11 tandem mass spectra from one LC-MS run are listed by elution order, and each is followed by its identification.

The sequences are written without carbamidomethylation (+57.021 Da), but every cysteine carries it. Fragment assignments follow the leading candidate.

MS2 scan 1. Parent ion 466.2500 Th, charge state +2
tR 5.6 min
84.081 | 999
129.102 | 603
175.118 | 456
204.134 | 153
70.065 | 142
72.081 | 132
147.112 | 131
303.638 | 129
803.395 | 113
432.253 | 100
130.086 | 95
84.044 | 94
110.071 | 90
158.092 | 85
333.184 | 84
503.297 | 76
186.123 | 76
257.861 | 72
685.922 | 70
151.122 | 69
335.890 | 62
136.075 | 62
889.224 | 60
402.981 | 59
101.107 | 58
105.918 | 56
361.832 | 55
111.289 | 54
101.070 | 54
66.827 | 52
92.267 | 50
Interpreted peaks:
ion	m/z
y1	175.118
y3	333.184
y4	432.253
y8	803.395
b2	186.123
y1-NH3	158.092
a1	101.107
imm. V	72.081
imm. E-H2O	84.044
imm. K-NH3	84.081
Hits: {"KGNEAVASR": "99%"}
Explained intensity: 50%

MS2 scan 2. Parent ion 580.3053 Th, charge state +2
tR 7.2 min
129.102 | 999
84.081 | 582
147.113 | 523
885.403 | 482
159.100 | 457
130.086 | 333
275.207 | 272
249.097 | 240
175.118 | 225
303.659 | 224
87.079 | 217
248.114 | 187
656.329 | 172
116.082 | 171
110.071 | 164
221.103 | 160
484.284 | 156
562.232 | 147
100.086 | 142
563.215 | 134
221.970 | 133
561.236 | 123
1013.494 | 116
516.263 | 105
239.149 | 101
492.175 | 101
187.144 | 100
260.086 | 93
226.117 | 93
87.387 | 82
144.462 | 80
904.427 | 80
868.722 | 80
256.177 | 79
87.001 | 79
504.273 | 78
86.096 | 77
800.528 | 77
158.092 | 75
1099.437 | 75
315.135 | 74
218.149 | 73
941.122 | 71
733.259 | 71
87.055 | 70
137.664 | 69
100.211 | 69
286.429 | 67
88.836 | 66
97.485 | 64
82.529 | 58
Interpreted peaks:
ion	m/z
y1	147.113
y2	275.207
y4	504.273
y8	904.427
b2	256.177
b4	484.284
b6	656.329
b8	885.403
b9	1013.494
y1-H2O	129.102
y1-NH3	130.086
b2-NH3	239.149
imm. K-NH3	84.081
imm. N	87.055
Hits: {"VRVEGDNDKK": "99%"}
Explained intensity: 47%

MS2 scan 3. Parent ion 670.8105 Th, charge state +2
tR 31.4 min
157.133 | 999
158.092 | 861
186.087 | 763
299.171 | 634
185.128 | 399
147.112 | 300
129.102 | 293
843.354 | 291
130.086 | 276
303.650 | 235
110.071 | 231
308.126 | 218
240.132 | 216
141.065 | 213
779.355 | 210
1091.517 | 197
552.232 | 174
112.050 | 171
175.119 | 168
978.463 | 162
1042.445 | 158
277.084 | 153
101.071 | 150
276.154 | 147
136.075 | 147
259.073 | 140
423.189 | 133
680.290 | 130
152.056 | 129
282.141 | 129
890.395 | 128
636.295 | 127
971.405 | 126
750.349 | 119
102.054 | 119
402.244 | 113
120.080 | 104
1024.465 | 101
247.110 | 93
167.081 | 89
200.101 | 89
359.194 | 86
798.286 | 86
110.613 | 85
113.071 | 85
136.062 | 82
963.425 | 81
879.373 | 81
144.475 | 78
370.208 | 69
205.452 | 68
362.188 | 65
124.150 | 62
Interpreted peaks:
ion	m/z
y1	147.112
y2	276.154
y3	423.189
y4	552.232
y5	680.290
y6	843.354
y7	971.405
y8	1042.445
b2	186.087
b3	299.171
b4	370.208
y1-H2O	129.102
y1-NH3	130.086
y3-CH4SO	359.194
y6-CH4SO	779.355
b3-NH3	282.141
a2	158.092
internal-AL-CO	157.133
internal-AL	185.128
internal-AQ	200.101
internal-EM[+15.9949]-H2O	259.073
internal-EM[+15.9949]	277.084
imm. Q	101.071
imm. E	102.054
imm. Y	136.075
Hits: {"NALAQYQEM[+15.9949]EK": "99%"}
Explained intensity: 66%

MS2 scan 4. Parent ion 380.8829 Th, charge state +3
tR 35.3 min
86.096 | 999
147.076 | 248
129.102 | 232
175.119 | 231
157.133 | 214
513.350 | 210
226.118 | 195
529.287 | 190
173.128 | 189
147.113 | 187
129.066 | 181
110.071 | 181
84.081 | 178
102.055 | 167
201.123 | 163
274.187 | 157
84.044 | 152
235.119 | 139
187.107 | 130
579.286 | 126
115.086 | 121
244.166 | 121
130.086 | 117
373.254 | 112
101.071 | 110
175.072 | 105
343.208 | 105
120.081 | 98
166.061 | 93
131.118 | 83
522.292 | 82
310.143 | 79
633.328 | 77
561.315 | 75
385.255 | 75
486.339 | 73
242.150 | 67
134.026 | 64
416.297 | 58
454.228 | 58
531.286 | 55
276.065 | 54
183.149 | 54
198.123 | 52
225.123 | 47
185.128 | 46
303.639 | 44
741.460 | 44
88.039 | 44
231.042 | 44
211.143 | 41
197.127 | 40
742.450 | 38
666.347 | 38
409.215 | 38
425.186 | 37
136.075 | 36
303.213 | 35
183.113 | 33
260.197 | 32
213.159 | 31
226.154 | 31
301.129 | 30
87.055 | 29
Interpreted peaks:
ion	m/z
y1	147.113
y2	303.213
y3	416.297
y4	513.350
y6	741.460
b2	175.072
y1-H2O	129.102
y1-NH3	130.086
a2	147.076
internal-PQLD	454.228
imm. Q-NH3	84.044
imm. K-NH3	84.081
imm. L/I	86.096
imm. D	88.039
imm. Q	101.071
Hits: {"SSPQLDPLRK": "99%"}
Explained intensity: 38%

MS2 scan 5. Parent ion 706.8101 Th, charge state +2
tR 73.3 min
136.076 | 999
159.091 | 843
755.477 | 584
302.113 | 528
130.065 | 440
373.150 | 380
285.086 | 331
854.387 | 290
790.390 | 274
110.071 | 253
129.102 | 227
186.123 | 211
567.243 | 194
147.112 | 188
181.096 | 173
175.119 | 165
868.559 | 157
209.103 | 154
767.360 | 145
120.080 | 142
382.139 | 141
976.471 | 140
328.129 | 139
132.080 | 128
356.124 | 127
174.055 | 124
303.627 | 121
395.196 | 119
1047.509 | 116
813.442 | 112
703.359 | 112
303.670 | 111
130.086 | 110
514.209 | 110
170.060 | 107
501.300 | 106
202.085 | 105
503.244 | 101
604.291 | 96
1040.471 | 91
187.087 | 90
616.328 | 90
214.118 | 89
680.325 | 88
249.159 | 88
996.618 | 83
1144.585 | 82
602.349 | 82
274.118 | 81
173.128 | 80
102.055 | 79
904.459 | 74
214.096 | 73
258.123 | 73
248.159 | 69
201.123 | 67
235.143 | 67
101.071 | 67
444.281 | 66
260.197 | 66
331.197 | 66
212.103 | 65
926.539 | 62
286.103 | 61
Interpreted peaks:
ion	m/z
y1	147.112
y2	248.159
y3	395.196
y5	567.243
y6	680.325
y7	767.360
y8	854.387
y9	1040.471
b2	302.113
b3	373.150
y1-H2O	129.102
y1-NH3	130.086
y3-CH4SO	331.197
y5-CH4SO	503.244
y6-CH4SO	616.328
y7-CH4SO	703.359
y8-CH4SO	790.390
y9-CH4SO	976.471
y10-CH4SO	1047.509
a2	274.118
imm. W	159.091
Hits: {"WDAWSSLGDM[+15.9949]TK": "99%"}
Explained intensity: 39%

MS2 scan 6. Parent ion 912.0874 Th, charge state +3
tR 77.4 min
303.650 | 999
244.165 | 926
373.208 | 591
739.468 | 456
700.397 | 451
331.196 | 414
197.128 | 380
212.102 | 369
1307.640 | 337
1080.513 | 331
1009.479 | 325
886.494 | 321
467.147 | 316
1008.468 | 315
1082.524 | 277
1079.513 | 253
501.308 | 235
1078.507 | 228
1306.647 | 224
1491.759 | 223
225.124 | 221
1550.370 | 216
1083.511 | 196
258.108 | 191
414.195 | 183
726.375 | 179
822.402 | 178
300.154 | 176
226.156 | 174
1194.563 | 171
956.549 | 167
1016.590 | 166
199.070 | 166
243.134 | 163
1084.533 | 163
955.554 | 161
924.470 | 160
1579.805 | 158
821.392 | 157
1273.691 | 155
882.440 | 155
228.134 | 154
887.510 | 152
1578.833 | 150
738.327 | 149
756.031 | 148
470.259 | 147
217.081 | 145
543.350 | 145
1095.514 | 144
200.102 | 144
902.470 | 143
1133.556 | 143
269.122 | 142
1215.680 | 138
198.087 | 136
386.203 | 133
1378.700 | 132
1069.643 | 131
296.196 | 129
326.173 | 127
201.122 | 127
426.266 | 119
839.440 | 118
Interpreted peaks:
ion	m/z
y3	373.208
y4	501.308
y6	700.397
y8	886.494
y11	1215.680
y13	1491.759
y16 2+	882.440
y21 2+	1133.556
b2	225.124
a2	197.128
a3	326.173
Hits: {"[-17.0265]-QLEDPNGSFSNAEM[+15.9949]SELSVAQKPEK": "90%"}
Explained intensity: 20%

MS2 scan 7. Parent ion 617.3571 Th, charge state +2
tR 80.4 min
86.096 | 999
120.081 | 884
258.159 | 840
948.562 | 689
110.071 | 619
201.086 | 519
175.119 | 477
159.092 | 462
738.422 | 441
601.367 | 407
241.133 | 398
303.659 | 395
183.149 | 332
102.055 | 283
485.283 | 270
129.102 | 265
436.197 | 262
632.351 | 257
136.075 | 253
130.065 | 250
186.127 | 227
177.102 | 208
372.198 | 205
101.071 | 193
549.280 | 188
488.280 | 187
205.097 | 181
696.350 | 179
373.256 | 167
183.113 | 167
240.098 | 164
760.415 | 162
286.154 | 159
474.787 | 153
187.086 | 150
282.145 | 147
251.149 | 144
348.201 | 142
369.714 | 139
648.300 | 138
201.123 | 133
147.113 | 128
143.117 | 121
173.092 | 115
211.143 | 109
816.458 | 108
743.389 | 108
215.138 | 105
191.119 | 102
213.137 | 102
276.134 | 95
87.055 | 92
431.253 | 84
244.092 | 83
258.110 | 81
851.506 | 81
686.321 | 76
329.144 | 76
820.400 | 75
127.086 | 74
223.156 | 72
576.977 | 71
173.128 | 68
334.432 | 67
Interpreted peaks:
ion	m/z
y1	175.119
y3	373.256
y4	488.280
y5	601.367
y6	738.422
y6 2+	369.714
y7	851.506
y8	948.562
y8 2+	474.787
b2	286.154
a2	258.159
internal-PLH	348.201
imm. L/I	86.096
imm. H	110.071
imm. W	159.092
Hits: {"WVPLHLDVVR": "99%"}
Explained intensity: 40%

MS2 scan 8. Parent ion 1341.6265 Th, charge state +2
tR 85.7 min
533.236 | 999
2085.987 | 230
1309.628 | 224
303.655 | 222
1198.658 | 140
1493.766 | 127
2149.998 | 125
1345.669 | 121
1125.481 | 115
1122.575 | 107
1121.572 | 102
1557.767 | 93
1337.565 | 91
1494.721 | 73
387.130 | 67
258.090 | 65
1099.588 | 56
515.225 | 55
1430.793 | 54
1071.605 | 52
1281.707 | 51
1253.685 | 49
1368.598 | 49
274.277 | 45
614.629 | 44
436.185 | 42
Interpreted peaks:
ion	m/z
y3	436.185
y4	533.236
y10	1125.481
y12	1337.565
b10	1099.588
b11	1198.658
b14	1557.767
b20	2149.998
y4-H2O	515.225
b14-CH4SO	1493.766
prec-CH4SO 2+	1309.628
internal-PC	258.090
internal-PCE	387.130
Hits: {"RVLECLASGIVM[+15.9949]PDGSGIYDPCEK": "90%"}
Explained intensity: 65%

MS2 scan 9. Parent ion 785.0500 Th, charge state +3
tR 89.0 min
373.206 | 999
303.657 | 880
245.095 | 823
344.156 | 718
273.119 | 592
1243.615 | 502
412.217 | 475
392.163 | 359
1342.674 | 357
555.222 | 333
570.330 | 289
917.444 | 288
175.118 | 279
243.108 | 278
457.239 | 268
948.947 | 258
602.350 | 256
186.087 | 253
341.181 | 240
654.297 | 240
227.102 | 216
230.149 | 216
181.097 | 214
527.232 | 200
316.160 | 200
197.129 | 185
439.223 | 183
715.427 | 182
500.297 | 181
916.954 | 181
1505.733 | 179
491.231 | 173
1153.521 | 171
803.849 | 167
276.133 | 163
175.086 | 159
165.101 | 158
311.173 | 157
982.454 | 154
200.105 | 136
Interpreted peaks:
ion	m/z
y3	373.206
y5	602.350
y6	715.427
y10	1243.615
y11	1342.674
y12	1505.733
y15 2+	948.947
b3	273.119
b4	344.156
b5	457.239
y15-CH4SO 2+	916.954
b5-H2O	439.223
b17-NH3 2+	982.454
a4	316.160
internal-GNA	243.108
internal-PM[+15.9949]F	392.163
internal-PM[+15.9949]FY	555.222
internal-PM[+15.9949]FYV	654.297
Hits: {"TGNALPM[+15.9949]FYVYDSYITKPEK": "90%"}
Explained intensity: 51%

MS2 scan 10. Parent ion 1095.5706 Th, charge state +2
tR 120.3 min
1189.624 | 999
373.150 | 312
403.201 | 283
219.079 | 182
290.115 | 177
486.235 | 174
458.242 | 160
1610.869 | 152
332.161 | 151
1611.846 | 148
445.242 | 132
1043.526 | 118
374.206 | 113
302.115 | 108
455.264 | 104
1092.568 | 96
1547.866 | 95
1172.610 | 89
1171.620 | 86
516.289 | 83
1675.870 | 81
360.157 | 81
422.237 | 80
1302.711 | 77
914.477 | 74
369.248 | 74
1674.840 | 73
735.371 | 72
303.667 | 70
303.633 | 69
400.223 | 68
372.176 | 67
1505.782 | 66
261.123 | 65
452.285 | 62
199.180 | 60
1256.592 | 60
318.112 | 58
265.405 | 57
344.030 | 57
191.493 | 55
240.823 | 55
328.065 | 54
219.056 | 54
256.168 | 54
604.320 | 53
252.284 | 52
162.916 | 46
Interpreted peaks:
ion	m/z
y5	604.320
y6	735.371
y9	1092.568
y10	1189.624
y11	1302.711
y15	1674.840
b3	374.206
b4	445.242
b5	516.289
y10-H2O	1171.620
y10-NH3	1172.610
b5-CH4SO	452.285
a2	199.180
internal-M[+15.9949]AA	290.115
internal-PGM[+15.9949]	302.115
internal-LM[+15.9949]A	332.161
internal-APGM[+15.9949]	373.150
internal-LM[+15.9949]AA	403.201
internal-IPPF	455.264
internal-PGM[+15.9949]AI	486.235
Hits: {"ILM[+15.9949]AAPGM[+15.9949]AIPPFIMNTLEK": "90%"}
Explained intensity: 59%

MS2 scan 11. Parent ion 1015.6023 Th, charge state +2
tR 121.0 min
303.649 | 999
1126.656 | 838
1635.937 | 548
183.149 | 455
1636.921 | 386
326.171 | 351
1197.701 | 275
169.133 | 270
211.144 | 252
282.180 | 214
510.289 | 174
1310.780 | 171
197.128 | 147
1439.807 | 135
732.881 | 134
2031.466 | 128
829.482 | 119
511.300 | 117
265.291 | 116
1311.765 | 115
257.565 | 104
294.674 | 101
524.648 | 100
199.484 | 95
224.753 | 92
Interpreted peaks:
ion	m/z
y8	829.482
y11	1126.656
y12	1197.701
y13	1310.780
y14	1439.807
y16	1635.937
b3	282.180
internal-PVE	326.171
internal-PVELA	510.289
Hits: {"LAPIPVELAPTVGVSVALQR": "90%"}
Explained intensity: 44%

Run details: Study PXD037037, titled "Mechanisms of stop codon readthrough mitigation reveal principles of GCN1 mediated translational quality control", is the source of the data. The study covers Caenorhabditis elegans and Homo sapiens. For digestion, trypsin was used. Which instrument and fragmentation? Q Exactive HF and HCD.